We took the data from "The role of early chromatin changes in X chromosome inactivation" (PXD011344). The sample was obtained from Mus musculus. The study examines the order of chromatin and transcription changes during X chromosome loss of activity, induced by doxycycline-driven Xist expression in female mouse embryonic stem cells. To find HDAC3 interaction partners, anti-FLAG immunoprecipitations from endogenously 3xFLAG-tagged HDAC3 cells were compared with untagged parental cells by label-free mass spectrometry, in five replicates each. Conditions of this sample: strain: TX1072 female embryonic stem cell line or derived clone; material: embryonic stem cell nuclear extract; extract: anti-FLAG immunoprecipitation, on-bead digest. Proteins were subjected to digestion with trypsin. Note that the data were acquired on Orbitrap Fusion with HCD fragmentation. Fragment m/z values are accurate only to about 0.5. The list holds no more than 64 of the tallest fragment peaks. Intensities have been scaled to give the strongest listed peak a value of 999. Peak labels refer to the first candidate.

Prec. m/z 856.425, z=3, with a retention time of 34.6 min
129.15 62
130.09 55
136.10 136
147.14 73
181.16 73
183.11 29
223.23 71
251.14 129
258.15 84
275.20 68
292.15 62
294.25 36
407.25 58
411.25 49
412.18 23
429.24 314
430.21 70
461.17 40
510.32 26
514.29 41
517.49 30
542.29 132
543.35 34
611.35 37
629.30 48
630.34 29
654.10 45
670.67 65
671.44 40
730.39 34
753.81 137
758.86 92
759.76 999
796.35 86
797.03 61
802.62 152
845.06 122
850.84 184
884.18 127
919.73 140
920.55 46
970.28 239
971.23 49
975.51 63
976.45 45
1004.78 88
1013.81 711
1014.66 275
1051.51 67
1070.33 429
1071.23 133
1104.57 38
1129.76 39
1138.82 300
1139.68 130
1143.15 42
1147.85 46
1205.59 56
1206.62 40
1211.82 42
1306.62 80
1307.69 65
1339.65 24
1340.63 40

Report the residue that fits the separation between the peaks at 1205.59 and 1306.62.
Between the peaks lies a gap of 101.03, matching threonine (T), for which the residue mass is 101.05.

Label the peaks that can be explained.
{"y_1 +K": 147.14, "y_3 +WQ": 461.17, "y_7": 975.51, "y_8 +E": 1104.57, "y_9 +T": 1205.59, "y_10 +T": 1306.62, "y_12++ +PI": 758.86, "y_13++ +S": 802.62, "y_14++ +Y": 884.18, "y_15++ +A": 919.73, "y_16++ +T": 970.28, "y_17++ +S": 1013.81, "y_18++ +L": 1070.33, "y_19++ +H": 1138.82, "y_19+++": 759.76, "b_2 +YQ": 292.15, "b_3 +H": 429.24, "b_4 +L": 542.29, "b_5 +S": 629.30, "b_6 +T": 730.39, "b_9 +AYS": 1051.51, "b_14++": 797.03, "y_1-H2O": 129.15, "y_2-NH3": 258.15, "y_17-H2O++": 1004.78, "b_3-H2O": 411.25, "b_5-H2O": 611.35, "a_4": 514.29, "prec-H2O+++": 850.84, "imm Y": 136.10, "b_3 iso1": 430.21, "b_4 iso1": 543.35, "y_7 iso1": 976.45, "y_9 iso1": 1206.62, "y_10 iso1": 1307.69}

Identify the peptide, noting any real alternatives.
- YQHLSTAYSPITTETQREWQK (confidence 0.99)

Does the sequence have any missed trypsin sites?
After R17; 1 in total.

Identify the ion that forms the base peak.
The signal at m/z 759.76 corresponds to y_19+++, namely the last 19 residues (HLSTAYSPITTETQREWQK), charge 3+.